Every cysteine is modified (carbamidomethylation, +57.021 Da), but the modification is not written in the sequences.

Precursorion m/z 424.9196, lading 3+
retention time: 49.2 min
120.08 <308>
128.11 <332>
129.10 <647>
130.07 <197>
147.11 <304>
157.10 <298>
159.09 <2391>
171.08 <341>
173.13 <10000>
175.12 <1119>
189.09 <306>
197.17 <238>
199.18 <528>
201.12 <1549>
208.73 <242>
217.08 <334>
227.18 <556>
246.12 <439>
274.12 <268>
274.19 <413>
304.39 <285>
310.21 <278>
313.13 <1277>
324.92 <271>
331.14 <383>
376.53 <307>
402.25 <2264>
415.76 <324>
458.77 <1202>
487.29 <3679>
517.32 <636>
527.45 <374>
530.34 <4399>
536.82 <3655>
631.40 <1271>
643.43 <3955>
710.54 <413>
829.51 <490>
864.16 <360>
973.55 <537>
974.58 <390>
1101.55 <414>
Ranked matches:
#1 SLVGSWLKLNR, 99%
Modifications: none | Monoisotopic mass: 1271.7350 Da | Protein match: Uncharacterized protein KIAA0930 (KIAA0930, Q6ICG6) | Precursor neutral mass: 1271.737 Da
Peak assignments:
- internal VG-CO, 129.10
- internal VG, 157.10
- immonium W, 159.09
- a2, 173.13
- y1, 175.12
- b2, 201.12
- internal SW-CO, 246.12
- internal SW, 274.12
- internal GSW-H2O, 313.13
- internal GSW, 331.14
- y3, 402.25
- y7 2+, 458.77
- y8 2+, 487.29
- y4, 530.34
- y9 2+, 536.82
- y5, 643.43
- y6, 829.51
- y8, 973.55

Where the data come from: The specimen is from Homo sapiens. Proteins were proteolysed with trypsin. The experiment used HCD for fragmentation.